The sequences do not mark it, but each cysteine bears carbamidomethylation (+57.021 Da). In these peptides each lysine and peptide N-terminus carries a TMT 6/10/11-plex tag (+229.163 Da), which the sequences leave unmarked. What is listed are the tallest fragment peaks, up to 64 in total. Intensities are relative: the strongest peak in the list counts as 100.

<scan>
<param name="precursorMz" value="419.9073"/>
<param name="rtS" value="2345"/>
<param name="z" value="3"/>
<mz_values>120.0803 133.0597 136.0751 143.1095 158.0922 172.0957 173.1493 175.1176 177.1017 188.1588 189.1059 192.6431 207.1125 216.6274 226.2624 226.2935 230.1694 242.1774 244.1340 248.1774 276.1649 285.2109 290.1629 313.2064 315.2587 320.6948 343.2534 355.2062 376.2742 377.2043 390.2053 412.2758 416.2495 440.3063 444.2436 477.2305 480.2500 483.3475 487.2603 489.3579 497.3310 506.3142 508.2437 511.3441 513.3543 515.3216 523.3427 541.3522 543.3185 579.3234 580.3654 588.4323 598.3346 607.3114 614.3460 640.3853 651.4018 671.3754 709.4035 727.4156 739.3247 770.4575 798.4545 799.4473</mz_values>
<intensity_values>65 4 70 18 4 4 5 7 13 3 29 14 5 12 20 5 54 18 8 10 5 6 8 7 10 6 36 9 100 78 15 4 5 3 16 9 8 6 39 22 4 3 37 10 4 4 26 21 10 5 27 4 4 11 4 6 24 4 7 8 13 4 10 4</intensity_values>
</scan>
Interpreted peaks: y1 +K = 376.27, y2 +F = 523.34, y3 +G = 580.37, y4 +A = 651.40, b1 +M[Oxidation] = 377.20, b2 +M = 508.24, b3 +V = 607.31, y2-17 = 506.31, b2-64 = 444.24, b3-64 = 543.32, b5-64 = 671.38, a2 = 480.25, a3 = 579.32, Imm-F = 120.08, whole tag = 230.17
Suggested sequence: M[Oxidation]MVAGFK
Estimated probability: 99%
PTMs: oxidation on M1 | Molecular formula: C51[13C]8H98N10[15N]2O13S2 | Calculated monoisotopic mass: 1256.7027 Da | Mass error: -2.1 ppm | Cleavages seen: 6 of 6 | Protein's organism: Homo sapiens | Order not shown by the fragments: none

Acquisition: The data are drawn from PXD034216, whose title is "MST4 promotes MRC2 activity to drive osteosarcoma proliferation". Species sampled: Homo sapiens. Cell pellets lysed in SDT buffer, FASP trypsin digestion, TMT 6-plex labelling, high-pH reverse-phase fractionation, nanoLC C18 separation, Orbitrap data-dependent top10 HCD acquisition in positive mode. The sample: strain: SaOS-2; material: osteosarcoma cells; tmt mix: MST4 overexpression and empty vector control, three replicates each. The sample was digested using trypsin. Mass spectrometer Orbitrap Fusion, fragmentation HCD.